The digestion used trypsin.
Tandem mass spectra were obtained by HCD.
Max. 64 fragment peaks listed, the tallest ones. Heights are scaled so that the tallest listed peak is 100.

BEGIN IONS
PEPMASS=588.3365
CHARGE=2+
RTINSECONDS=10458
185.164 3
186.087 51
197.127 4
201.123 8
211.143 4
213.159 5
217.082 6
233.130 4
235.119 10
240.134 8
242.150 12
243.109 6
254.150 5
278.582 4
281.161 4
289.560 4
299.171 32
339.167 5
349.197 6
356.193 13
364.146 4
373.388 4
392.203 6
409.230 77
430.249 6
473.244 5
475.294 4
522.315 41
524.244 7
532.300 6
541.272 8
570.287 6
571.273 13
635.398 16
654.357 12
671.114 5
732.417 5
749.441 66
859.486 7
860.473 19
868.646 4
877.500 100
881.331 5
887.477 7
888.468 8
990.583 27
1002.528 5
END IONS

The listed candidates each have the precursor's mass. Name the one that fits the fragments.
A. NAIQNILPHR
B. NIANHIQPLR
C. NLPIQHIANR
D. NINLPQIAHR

Choice A, NAIQNILPHR. Ion matches (b and y): 10 for A, 3 for B, 0 for C and 0 for D.

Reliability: confident
Annotation: b2 (186.09) | LP internal (211.14) | PH internal (235.12) | IQ internal (242.15) | QN internal (243.11) | b3-18 (281.16) | b3 (299.17) | IQN internal (356.19) | y3-17 (392.20) | y3 (409.23) | y4 (522.32) | b5-17 (524.24) | b5 (541.27) | y5 (635.40) | b6 (654.36) | y6-17 (732.42) | y6 (749.44) | y7-17 (860.47) | y7 (877.50) | y8 (990.58)